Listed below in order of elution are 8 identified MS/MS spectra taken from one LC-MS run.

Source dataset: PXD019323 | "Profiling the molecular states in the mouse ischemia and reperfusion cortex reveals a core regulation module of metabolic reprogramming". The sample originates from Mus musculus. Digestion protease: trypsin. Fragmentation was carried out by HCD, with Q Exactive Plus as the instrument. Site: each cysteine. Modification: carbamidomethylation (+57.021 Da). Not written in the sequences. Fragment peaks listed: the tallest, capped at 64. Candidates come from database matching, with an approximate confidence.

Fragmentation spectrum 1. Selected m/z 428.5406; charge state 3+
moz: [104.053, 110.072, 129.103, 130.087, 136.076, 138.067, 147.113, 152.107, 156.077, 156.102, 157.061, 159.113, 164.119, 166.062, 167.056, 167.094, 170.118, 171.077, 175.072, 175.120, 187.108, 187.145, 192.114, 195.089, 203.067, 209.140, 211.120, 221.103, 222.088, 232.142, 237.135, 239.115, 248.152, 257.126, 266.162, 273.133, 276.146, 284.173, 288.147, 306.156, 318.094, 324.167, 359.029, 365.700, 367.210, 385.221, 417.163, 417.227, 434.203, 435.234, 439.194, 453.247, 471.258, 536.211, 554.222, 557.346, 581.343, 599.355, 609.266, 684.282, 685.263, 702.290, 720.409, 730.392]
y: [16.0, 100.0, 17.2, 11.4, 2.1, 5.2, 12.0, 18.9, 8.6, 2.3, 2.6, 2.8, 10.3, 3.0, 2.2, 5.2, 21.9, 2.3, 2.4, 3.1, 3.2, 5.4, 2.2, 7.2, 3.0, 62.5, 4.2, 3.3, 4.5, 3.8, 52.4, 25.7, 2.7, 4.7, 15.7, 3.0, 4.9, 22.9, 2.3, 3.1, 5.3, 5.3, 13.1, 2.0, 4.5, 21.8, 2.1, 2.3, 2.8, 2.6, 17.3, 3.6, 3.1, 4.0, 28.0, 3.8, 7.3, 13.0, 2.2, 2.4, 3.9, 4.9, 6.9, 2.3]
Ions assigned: imm(M) 104.053 | imm(H) 110.072 | y1-H2O 129.103 | y1-NH3 130.087 | y1 147.113 | int VS-CO 159.113 | int SD-CO 175.072 | int VS 187.108 | int SD 203.067 | a2 209.140 | int TH-CO 211.120 | int TH-H2O 221.103 | b2 237.135 | int TH 239.115 | y2-H2O 266.162 | y2 284.173 | b3-H2O 306.156 | int SDD 318.094 | b3 324.167 | y5 2+ 365.700 | y3-H2O 367.210 | y3 385.221 | int VSDD 417.163 | int K(hib)TH-H2O 435.234 | b4 439.194 | int K(hib)TH 453.247 | b5-H2O 536.211 | b5 554.222 | y4-H2O 581.343 | y4 599.355 | b6 685.263 | y5 730.392
Candidate: HVSDDMK(hib)THK
Posterior probability: 90%
Monoisotopic mass: 1282.5976 Da
Backbone bonds with an ion: 8 of 9
Measured neutral mass: 1282.600 Da
Residues whose order the peaks leave open: H1-V2

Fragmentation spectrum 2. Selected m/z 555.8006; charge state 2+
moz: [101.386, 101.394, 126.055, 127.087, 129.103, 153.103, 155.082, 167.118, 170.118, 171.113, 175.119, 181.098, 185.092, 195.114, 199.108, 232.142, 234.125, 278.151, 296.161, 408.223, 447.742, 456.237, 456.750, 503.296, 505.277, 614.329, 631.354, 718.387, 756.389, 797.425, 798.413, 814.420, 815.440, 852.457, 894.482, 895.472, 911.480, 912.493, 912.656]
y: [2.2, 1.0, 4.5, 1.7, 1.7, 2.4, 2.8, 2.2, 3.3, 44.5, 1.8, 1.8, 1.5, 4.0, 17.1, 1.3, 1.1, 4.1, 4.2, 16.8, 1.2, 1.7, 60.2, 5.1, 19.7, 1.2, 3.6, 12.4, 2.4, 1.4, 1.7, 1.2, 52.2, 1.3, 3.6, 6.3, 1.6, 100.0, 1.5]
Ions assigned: int PP-CO 167.118 | a2 171.113 | y1 175.119 | b2-H2O 181.098 | int PS 185.092 | int PP 195.114 | b2 199.108 | y2 232.142 | b3-H2O 278.151 | b3 296.161 | y7 2+ 408.223 | y8-H2O 2+ 447.742 | y8 2+ 456.750 | y4 503.296 | y9 2+ 505.277 | y5-NH3 614.329 | y5 631.354 | y6 718.387 | y7-H2O 797.425 | y7-NH3 798.413 | y7 815.440 | y8-H2O 894.482 | y8-NH3 895.472 | y8 912.493
Candidate: TPPPSQGK(hib)GR
Posterior probability: 90%
Monoisotopic mass: 1109.5829 Da
Backbone bonds with an ion: 8 of 9
Measured neutral mass: 1109.587 Da
Residues whose order the peaks leave open: G7-K8

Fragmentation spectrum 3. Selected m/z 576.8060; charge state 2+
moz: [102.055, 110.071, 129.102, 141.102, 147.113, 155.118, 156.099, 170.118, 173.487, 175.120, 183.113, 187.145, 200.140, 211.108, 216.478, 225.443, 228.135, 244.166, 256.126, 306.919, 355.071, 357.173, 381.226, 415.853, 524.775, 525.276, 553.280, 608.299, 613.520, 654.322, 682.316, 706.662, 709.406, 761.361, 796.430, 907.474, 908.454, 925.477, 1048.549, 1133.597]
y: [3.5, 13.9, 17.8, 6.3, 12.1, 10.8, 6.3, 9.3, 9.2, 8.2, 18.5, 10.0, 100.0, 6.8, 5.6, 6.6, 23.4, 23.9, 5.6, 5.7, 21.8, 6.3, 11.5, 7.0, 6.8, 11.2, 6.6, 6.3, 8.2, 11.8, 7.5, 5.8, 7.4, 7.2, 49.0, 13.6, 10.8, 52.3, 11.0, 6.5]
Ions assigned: imm(E) 102.055 | imm(H) 110.071 | y1-H2O 129.102 | y1 147.113 | a2 200.140 | b2-NH3 211.108 | b2 228.135 | y2 244.166 | b3 357.173 | y3 381.226 | y5 709.406 | y6 796.430 | y7-H2O 907.474 | y7-NH3 908.454 | y7 925.477
Candidate: NLESK(hib)NHPK
Posterior probability: 90%
Monoisotopic mass: 1151.5935 Da
Backbone bonds with an ion: 6 of 8
Measured neutral mass: 1151.597 Da
Residues whose order the peaks leave open: N1-L2, K5-N6

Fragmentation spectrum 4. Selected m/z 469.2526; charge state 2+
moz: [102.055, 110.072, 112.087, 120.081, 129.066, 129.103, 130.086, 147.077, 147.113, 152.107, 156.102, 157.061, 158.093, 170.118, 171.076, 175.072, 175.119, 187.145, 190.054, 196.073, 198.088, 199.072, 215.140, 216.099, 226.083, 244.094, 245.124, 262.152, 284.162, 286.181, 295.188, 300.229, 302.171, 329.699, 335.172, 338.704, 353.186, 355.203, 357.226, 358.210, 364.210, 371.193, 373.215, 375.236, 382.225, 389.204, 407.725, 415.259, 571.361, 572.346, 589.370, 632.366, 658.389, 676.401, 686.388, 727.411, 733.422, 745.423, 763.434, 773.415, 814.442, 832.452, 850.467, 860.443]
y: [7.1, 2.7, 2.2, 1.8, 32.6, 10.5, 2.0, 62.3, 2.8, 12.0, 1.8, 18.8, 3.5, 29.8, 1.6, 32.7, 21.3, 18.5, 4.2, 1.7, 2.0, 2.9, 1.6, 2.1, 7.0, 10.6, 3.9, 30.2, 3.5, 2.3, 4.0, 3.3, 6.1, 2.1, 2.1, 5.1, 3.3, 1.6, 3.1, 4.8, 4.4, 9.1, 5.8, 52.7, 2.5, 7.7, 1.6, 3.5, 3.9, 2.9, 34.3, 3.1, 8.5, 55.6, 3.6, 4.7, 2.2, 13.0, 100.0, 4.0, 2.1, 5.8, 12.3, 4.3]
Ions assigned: imm(R-NH3) 112.087 | a2 147.077 | b2-H2O 157.061 | y1-NH3 158.093 | b2 175.072 | y1 175.119 | b3-H2O 244.094 | y2-NH3 245.124 | y2 262.152 | int SK(hib)-H2O 284.162 | y4-H2O 2+ 286.181 | y4 2+ 295.188 | int SK(hib) 302.171 | y5-H2O 2+ 329.699 | y5 2+ 338.704 | y3-H2O 357.226 | y3-NH3 358.210 | int SSK(hib)-H2O 371.193 | y6-H2O 2+ 373.215 | y3 375.236 | int SSK(hib) 389.204 | int SK(hib)L 415.259 | y4-H2O 571.361 | y4-NH3 572.346 | y4 589.370 | y5-H2O 658.389 | y5 676.401 | y6-H2O 745.423 | y6 763.434 | y7-H2O 832.452 | y7 850.467
Candidate: SSSSK(hib)LSR
Posterior probability: 90%
Monoisotopic mass: 936.4876 Da
Backbone bonds with an ion: 7 of 7
Measured neutral mass: 936.491 Da
Residues whose order the peaks leave open: none

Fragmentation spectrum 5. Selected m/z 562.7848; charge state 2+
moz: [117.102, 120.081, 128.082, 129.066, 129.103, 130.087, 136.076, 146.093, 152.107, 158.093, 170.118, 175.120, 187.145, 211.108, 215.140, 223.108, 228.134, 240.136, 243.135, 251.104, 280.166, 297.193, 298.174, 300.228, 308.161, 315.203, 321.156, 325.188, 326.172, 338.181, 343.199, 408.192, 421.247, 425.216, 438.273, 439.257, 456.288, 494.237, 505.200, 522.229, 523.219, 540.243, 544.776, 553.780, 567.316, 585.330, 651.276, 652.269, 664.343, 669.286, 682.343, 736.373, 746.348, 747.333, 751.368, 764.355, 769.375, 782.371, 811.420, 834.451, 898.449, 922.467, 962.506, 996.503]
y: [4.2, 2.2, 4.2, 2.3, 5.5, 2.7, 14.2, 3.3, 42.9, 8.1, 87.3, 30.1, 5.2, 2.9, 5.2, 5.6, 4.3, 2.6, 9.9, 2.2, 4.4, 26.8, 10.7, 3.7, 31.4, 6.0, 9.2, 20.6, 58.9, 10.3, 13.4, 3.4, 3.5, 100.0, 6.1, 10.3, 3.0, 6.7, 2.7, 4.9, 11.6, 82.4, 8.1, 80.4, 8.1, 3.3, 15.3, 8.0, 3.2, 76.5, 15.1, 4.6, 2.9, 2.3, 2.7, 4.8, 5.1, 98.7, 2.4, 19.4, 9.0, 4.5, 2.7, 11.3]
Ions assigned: imm(Y) 136.076 | y1-NH3 158.093 | y1 175.120 | int LE-CO 215.140 | int SY-CO 223.108 | int LE 243.135 | int SY 251.104 | a2 315.203 | y2-NH3 321.156 | b2-H2O 325.188 | b2-NH3 326.172 | y2 338.181 | b2 343.199 | y3-NH3 408.192 | y3 425.216 | b3-H2O 438.273 | b3-NH3 439.257 | b3 456.288 | y4-H2O 522.229 | y4-NH3 523.219 | y4 540.243 | p-H2O 2+ 553.780 | b4-H2O 567.316 | b4 585.330 | y5-H2O 651.276 | y5 669.286 | b5-H2O 682.343 | y6-H2O 764.355 | b6-H2O 769.375 | y6 782.371 | y7 996.503
Candidate: QK(hib)LEDSYR
Posterior probability: 90%
Monoisotopic mass: 1123.5510 Da
Backbone bonds with an ion: 7 of 7
Measured neutral mass: 1123.555 Da
Residues whose order the peaks leave open: none

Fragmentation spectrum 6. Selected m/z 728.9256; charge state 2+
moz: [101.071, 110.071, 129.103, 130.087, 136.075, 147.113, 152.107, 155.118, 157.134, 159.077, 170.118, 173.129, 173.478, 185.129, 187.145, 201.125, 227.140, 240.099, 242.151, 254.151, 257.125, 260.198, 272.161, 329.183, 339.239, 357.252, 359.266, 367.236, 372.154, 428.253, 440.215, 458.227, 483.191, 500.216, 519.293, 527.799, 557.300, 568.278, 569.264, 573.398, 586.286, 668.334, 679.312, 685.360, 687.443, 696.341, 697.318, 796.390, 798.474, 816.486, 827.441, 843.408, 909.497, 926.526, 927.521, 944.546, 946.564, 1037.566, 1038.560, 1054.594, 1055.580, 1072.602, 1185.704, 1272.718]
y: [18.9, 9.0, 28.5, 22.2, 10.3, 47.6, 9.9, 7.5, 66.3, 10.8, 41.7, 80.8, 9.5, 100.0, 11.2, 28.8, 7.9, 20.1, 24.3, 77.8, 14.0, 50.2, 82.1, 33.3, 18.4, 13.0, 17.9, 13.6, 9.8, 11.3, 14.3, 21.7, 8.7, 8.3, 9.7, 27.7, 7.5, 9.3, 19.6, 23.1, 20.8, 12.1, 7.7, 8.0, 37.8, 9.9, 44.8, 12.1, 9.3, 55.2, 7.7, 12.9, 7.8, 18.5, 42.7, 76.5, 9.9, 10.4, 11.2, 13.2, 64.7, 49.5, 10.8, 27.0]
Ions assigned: imm(Q) 101.071 | y1-H2O 129.103 | y1-NH3 130.087 | y1 147.113 | a2 157.134 | int AS 159.077 | int SL-CO 173.129 | b2 185.129 | int SL 201.125 | int LQ 242.151 | b3-H2O 254.151 | int QQ 257.125 | y2 260.198 | b3 272.161 | int NK(hib) 329.183 | y3 359.266 | b4-H2O 367.236 | int QEN 372.154 | int NK(hib)V 428.253 | int ENK(hib)-H2O 440.215 | int ENK(hib) 458.227 | y8-H2O 2+ 527.799 | y4 573.398 | int QENK(hib) 586.286 | y5 687.443 | y6-H2O 798.474 | y6 816.486 | y7-H2O 926.526 | y7-NH3 927.521 | y7 944.546 | y8-H2O 1054.594 | y8-NH3 1055.580 | y8 1072.602 | y10 1272.718
Candidate: LASLQQENK(hib)VLK
Posterior probability: 90%
Monoisotopic mass: 1455.8297 Da
Backbone bonds with an ion: 10 of 11
Measured neutral mass: 1455.837 Da
Residues whose order the peaks leave open: L1-A2

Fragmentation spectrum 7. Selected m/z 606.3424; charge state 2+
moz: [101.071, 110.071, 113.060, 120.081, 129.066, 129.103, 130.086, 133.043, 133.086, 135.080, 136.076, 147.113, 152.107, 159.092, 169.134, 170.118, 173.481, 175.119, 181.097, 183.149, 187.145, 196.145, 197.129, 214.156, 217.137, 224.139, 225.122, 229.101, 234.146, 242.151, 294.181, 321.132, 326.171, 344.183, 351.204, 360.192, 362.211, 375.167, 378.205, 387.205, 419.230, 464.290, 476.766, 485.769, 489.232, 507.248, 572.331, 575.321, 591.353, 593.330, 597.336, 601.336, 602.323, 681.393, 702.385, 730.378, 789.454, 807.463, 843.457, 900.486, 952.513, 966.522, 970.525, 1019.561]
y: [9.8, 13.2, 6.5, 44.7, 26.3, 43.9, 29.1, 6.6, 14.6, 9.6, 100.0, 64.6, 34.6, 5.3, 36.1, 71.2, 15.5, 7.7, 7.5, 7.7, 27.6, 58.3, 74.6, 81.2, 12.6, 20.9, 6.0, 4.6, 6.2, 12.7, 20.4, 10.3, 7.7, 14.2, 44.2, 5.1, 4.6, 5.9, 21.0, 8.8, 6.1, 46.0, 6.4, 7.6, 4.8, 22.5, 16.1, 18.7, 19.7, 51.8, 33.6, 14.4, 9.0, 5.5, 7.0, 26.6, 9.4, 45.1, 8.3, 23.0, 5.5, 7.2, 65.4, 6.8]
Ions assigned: a1 101.071 | imm(F) 120.081 | y1-H2O 129.103 | y1-NH3 130.086 | imm(Y) 136.076 | y1 147.113 | a2 214.156 | b2-H2O 224.139 | b2-NH3 225.122 | b2 242.151 | y2 294.181 | int K(hib)E-H2O 326.171 | int K(hib)E 344.183 | y3 351.204 | int YK(hib) 378.205 | b3-H2O 387.205 | y4 464.290 | y7-H2O 2+ 476.766 | y7 2+ 485.769 | int YK(hib)E-H2O 489.232 | int YK(hib)E 507.248 | y5-H2O 575.321 | y5 593.330 | p-H2O 2+ 597.336 | b4-H2O 601.336 | b4-NH3 602.323 | b5-H2O 730.378 | y6-H2O 789.454 | y6 807.463 | b6-H2O 843.457 | b7-H2O 900.486 | y7-H2O 952.513 | y7 970.525
Candidate: QIYK(hib)ELGFK
Posterior probability: 90%
Monoisotopic mass: 1210.6598 Da
Backbone bonds with an ion: 7 of 8
Measured neutral mass: 1210.670 Da
Residues whose order the peaks leave open: Q1-I2

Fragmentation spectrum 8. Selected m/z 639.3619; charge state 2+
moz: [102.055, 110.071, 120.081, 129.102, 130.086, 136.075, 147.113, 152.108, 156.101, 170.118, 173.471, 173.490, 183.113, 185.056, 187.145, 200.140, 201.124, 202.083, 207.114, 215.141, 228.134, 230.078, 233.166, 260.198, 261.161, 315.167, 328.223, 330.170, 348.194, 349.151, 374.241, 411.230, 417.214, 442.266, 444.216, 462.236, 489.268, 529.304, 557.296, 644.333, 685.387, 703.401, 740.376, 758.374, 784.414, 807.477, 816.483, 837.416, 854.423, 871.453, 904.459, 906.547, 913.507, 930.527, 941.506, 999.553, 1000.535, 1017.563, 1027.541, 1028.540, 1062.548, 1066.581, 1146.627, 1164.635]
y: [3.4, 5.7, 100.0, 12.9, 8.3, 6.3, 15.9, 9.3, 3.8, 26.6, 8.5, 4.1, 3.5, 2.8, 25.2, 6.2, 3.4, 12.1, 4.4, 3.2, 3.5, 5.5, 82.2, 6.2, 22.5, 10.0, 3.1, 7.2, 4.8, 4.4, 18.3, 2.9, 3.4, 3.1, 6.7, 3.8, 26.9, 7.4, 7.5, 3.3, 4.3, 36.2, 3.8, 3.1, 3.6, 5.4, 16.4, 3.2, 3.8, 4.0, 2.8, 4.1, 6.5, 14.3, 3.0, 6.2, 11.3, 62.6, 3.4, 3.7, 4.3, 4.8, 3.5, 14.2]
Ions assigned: imm(F) 120.081 | y1-H2O 129.102 | y1-NH3 130.086 | y1 147.113 | int NL-CO 200.140 | int SN 202.083 | int NL 228.134 | int DN 230.078 | a2 233.166 | y2 260.198 | b2 261.161 | int SNL 315.167 | int LK(hib) 328.223 | int K(hib)D 330.170 | b3 348.194 | int FSN 349.151 | y3 374.241 | int NLK(hib) 442.266 | b4 462.236 | y4 489.268 | int SNLK(hib) 529.304 | int NLK(hib)D 557.296 | y5-H2O 685.387 | y5 703.401 | y6 816.483 | y7-NH3 913.507 | y7 930.527 | y8-H2O 999.553 | y8-NH3 1000.535 | y8 1017.563 | y9-H2O 1146.627 | y9 1164.635
Candidate: LFSNLK(hib)DNLK
Posterior probability: 90%
Monoisotopic mass: 1276.7027 Da
Backbone bonds with an ion: 9 of 9
Measured neutral mass: 1276.709 Da
Residues whose order the peaks leave open: none